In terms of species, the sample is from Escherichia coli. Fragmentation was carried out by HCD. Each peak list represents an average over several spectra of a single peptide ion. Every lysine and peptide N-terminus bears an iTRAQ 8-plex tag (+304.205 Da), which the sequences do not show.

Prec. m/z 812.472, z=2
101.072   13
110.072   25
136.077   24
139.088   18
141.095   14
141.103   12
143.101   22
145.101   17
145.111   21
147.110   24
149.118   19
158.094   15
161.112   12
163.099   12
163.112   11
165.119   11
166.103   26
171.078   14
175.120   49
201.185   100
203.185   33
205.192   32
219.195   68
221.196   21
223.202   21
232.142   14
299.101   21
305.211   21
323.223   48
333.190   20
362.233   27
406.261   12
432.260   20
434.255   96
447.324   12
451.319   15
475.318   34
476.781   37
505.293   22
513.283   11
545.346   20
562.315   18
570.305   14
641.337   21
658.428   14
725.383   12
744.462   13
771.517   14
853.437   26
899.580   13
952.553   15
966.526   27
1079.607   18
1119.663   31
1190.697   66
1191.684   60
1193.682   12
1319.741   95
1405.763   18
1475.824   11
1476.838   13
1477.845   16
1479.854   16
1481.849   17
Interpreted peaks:
175.120 → y1
232.142 → y2
333.190 → y3
432.260 → y4
545.346 → y5
658.428 → y6
771.517 → y7
899.580 → y8
1119.663 → y10
1190.697 → y11
434.255 → b1
505.293 → b2
562.315 → b3
725.383 → b4
853.437 → b5
966.526 → b6
1079.607 → b7
158.094 → y1-17
406.261 → a1
101.072 → imm Q
136.077 → imm Y
305.211 → whole tag
1191.684 → y11 isotope
Peptide: EAGYQLIIVTGR
Confidence: 99%
Modified residues: only the fixed ones
Chemical formula: C66[13C]7H122N19[15N]O21
Calculated monoisotopic mass: 1622.9299 Da
Bonds covered: 11 of 11
Taxon: Escherichia coli
Order taken from the database: none